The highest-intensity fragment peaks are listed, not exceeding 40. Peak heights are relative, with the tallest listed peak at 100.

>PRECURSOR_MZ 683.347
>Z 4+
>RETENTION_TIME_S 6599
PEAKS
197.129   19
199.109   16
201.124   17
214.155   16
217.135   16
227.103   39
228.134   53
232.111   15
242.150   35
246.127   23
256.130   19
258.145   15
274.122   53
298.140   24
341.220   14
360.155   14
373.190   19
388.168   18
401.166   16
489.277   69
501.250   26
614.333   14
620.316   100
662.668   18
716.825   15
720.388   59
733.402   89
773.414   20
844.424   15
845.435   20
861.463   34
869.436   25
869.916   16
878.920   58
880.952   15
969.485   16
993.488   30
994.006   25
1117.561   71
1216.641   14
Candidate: LC(+57.02)VQIMPEAEASK(+57.02)VPYHPFDLTK (0.35) or something else (0.65)
Peak assignments:
1117.561  y9+
720.388  y6+
274.122  b2+
993.488  y17++
501.250  b4+
298.140  PEA internal
246.127  a2+
373.190  b3+
662.668  y17+++
401.166  EAEA internal
1216.641  y10+
614.333  b5+
360.155  PFD internal
341.220  VQI internal

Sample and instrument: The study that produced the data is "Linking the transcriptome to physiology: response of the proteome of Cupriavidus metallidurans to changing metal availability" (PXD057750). Taxonomy: Cupriavidus metallidurans CH34. The sample: medium: Tris-buffered mineral salt medium with sodium gluconate. The peptides result from digestion with trypsin. Instrument: Orbitrap Exploris 480, HCD.